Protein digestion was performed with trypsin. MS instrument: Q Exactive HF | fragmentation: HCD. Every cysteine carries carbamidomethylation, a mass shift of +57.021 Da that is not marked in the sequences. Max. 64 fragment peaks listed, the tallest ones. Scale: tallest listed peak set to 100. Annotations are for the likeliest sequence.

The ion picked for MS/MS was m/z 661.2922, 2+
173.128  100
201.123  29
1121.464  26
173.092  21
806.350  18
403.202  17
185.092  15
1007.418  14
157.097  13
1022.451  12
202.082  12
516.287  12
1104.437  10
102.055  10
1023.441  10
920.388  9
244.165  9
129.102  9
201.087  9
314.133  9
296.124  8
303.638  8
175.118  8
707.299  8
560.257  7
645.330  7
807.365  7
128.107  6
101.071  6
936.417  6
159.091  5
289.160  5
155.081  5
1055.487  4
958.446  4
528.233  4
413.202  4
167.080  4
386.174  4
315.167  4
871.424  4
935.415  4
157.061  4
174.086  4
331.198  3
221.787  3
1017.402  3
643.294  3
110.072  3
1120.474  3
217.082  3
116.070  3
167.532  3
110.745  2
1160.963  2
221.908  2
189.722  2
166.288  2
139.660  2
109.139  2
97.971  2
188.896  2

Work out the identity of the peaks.
a2 = 173.128; b2 = 201.123; y9 = 1121.464; y3 = 403.202; y8 = 1007.418; int. NS = 202.082; y4 = 516.287; y9-NH3 = 1104.437; imm E = 102.055; y7 = 920.388; y1 = 175.118; y5 = 645.330; y2 = 289.160; y3-NH3 = 386.174; b3 = 315.167; int. NS-CO = 174.086

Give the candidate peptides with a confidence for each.
TVNSN[Deamidated]CEINNR - 0.95

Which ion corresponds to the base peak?
The m/z 173.128 peak is a2, meaning the first 2 residues (TV), charge 1+, minus CO.

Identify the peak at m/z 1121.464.
m/z 1121.464, ion y9, the last 9 residues (NSNCEINNR), charge 1+.

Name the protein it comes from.
Pericentriolar material 1 protein (PCM1, Q15154, Homo sapiens), residues 577 to 587.

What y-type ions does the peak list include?
y1, y2, y3, y4, y5, y7, y8 and y9.